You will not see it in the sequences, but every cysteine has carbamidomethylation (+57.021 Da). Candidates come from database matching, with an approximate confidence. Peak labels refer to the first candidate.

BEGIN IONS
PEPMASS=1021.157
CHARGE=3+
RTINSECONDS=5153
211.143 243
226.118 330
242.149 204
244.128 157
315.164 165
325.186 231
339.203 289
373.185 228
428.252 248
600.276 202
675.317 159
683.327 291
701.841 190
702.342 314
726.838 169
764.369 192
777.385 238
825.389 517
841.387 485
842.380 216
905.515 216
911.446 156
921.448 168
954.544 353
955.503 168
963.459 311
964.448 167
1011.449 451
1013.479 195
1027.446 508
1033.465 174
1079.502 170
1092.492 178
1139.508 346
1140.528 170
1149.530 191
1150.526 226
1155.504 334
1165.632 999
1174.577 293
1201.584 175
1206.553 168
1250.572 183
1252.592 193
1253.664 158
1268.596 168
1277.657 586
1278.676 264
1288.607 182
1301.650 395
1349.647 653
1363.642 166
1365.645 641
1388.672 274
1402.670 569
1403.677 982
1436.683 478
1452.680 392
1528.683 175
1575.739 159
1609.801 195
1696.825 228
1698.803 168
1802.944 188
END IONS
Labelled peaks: 841.387 y7+; 1027.446 y9+; 1155.504 y10+; 1268.596 y11+; 1365.645 y12+; 683.327 y12++; 1452.680 y13+; 726.838 y13++; 1698.803 y15+; 600.276 b6+; 1250.572 b11+; 1363.642 b12+; 1609.801 b14+; 1696.825 b15+; 777.385 y7-CH4SO+; 1301.650 y12-CH4SO+; 1388.672 y13-CH4SO+; 1174.577 y20-NH3++; 1288.607 y22-NH3++; 226.118 b5-H2O++; 339.203 int PIQ; 373.185 int PFQ
Best hit: GKPEGMPFQMFIFVSPIQGEPM[Oxidation]AYTSR
Confidence: 90%
Modifications: oxidation on M22 | Molecular formula: C139H209N33O39S3 | Calculated monoisotopic mass: 3060.4548 Da | Matched intensity: 34% | Bonds covered: 9 of 26 | Protein: Uncharacterized protein (100118565, A0A7M6UW47) | Protein positions: 608-634 | Order not shown by the fragments: G1-M6, P7-F11, F13-V14, G19-E20, P21-R27

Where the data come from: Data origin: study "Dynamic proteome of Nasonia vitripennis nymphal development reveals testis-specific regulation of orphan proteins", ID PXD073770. The biological material was derived from Nasonia vitripennis. The protease here was trypsin. The mass spectrometer was Q Exactive HF.